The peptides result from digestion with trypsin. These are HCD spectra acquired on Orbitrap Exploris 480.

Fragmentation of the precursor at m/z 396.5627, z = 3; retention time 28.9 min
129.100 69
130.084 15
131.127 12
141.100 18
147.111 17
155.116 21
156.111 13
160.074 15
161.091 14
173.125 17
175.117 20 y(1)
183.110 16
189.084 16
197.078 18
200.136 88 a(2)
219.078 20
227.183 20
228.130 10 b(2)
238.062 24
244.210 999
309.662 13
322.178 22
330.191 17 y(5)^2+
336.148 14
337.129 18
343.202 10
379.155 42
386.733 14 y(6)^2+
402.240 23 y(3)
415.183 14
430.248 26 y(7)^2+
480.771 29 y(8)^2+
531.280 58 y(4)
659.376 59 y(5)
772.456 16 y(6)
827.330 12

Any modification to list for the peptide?
No, there is none to report.

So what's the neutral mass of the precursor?
Taking the proton mass 1.00728 off the m/z and then multiplying by 3 gives 1186.666 Da.

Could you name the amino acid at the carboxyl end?
Arginine, R.

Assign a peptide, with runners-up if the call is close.
NITSLKENIR - very high

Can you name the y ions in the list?
y1, y3, y4, y5, y6, y7 and y8.

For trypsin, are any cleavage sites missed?
After K6; 1 in total.

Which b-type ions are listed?
b2.